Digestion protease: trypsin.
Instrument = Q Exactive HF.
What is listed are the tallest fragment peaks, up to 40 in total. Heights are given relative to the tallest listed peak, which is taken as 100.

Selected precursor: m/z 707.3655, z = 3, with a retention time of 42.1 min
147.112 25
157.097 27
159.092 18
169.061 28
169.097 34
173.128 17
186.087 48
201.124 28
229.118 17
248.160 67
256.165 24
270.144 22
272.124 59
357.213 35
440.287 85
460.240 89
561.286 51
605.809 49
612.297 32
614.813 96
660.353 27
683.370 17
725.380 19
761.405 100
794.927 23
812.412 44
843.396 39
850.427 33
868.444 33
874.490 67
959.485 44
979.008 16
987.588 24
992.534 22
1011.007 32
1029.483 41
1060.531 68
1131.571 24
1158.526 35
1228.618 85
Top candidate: VGDIM(ox)TEENKLITVTPDTK
Conf.: 99%
Modified residues: oxidation on M5
Theoretical neutral mass: 2119.0719 Da
Precursor error: +1.3 ppm
Share of listed intensity explained: 38%
Backbone bonds with an ion: 12 of 18
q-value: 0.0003
Measured neutral mass: 2119.075 Da
Order not fixed by the main ion series: T6-L11, P16-D17
Fragment ions: y1 (147.112), b2 (157.097), y2 (248.160), b3 (272.124), y4 (460.240), y5 (561.286), y6 (660.353), y7 (761.405), y14++ (794.927), y15++ (868.444), y8 (874.490), y18-CH4SO++ (979.008), y18++ (1011.007)